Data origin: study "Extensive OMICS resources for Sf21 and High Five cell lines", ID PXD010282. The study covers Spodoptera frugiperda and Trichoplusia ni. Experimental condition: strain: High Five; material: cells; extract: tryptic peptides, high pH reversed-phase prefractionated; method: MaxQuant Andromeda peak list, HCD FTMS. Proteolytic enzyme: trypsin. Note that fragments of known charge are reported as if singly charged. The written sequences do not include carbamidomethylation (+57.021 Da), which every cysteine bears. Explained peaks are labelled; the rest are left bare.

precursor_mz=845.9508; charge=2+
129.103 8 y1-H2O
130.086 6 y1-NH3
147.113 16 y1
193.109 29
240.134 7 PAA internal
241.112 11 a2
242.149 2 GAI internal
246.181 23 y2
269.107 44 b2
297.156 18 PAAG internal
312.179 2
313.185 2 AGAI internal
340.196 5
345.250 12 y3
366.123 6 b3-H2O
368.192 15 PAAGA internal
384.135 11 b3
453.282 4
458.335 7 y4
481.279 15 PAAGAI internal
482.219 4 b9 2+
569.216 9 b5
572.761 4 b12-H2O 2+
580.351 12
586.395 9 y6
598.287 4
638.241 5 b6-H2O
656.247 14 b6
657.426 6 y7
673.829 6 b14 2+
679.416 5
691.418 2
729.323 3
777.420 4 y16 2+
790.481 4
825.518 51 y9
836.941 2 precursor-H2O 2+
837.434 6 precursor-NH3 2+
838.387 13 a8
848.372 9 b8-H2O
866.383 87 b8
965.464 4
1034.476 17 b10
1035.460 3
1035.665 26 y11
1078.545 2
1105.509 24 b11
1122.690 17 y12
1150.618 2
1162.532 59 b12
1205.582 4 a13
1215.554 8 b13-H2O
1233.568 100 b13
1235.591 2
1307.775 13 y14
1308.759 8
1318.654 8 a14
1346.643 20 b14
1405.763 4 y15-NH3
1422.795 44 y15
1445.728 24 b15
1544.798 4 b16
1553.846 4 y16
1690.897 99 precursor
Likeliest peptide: HMN[Deamidated]GQSPIPAAGAIVVK, confident
PTMs: deamidation on N3; Calculated monoisotopic mass: 1689.8872 Da; Bond coverage: 14 of 16; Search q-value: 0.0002; Precursor neutral mass: 1689.887 Da; Order taken from the database: G4-Q5, P7-I8